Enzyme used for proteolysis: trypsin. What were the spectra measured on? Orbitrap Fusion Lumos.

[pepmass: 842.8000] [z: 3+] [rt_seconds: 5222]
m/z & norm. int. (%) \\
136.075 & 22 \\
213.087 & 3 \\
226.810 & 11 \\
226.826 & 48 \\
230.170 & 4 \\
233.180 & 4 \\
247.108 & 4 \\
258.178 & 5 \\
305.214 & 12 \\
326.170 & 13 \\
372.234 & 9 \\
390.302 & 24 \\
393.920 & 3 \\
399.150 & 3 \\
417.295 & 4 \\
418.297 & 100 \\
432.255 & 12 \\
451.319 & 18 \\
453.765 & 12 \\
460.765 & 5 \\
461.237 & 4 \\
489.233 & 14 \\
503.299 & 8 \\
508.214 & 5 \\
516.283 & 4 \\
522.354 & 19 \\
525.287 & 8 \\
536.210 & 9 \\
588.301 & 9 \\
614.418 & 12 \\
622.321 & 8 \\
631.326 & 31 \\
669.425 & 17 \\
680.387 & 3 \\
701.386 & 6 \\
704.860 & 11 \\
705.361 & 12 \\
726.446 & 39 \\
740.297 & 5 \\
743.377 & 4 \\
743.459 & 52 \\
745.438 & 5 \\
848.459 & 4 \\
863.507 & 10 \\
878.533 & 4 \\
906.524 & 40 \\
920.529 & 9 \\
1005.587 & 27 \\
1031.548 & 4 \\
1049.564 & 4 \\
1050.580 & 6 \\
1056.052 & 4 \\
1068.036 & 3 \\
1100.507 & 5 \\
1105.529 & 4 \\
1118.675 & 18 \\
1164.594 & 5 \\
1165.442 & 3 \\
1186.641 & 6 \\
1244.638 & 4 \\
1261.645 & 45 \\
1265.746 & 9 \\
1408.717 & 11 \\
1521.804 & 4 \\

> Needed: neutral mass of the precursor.
It comes to 2525.378 Da, via (m/z − 1.00728) × 3.

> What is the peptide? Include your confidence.
(tmtpro)-IPVEYVLFPDEGHGFAK(tmtpro), almost certain

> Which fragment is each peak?
y1 (451.319) | y2 (522.354) | y3 (669.425) | y4 (726.446) | y5 (863.507) | y5(2+) (432.255) | y6 (920.529) | y6(2+) (460.765) | y7 (1049.564) | y7(2+) (525.287) | y8 (1164.594) | y9 (1261.645) | y9(2+) (631.326) | y10 (1408.717) | y10(2+) (704.860) | y11 (1521.804) | b1 (418.297) | b3 (614.418) | b4 (743.459) | b5 (906.524) | b6 (1005.587) | b7 (1118.675) | b8 (1265.746) | y7-18 (1031.548) | y7-18(2+) (516.283) | y9-18(2+) (622.321) | a1 (390.302) | a5 (878.533) | int. PD (213.087) | int. PVE (326.170) | int. PDEG (399.150) | int. PVEY (489.233) | int. PDEGH (536.210) | int. PVEYV (588.301) | int. PVEYVL (701.386) | immonium Y (136.075) | tag ion (305.214) | y10(2+) isotope (705.361)